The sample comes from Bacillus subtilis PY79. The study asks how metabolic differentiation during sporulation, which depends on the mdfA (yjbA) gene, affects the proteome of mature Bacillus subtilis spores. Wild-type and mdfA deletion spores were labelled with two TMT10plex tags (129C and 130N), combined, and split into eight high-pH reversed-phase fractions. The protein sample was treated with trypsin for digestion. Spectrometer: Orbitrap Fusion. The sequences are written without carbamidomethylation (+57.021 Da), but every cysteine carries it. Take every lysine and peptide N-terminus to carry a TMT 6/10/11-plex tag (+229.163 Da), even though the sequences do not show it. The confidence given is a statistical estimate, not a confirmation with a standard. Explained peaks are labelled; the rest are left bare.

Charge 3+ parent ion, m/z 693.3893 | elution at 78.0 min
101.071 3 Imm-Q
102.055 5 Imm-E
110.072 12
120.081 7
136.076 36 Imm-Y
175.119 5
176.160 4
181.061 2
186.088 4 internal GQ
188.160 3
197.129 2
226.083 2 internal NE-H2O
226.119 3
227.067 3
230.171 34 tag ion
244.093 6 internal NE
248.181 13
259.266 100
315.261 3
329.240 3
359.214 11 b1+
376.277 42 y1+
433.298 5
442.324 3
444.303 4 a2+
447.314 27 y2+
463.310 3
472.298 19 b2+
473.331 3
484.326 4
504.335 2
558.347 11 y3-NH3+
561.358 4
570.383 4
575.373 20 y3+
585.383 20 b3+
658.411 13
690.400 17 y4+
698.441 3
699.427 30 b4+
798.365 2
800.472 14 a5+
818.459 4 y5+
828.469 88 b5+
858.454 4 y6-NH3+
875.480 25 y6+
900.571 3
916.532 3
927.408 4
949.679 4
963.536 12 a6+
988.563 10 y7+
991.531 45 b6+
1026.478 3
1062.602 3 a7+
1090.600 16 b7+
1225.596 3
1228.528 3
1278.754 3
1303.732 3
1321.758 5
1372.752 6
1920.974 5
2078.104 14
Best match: EILNEYVIGQDQAK [99%]
Modifications: only the fixed ones; Chemical formula: C87[13C]8H154N20[15N]2O29; Monoisotopic mass: 2077.1461 Da; Precursor mass error: -0.0 ppm; Neutral mass: 2077.146 Da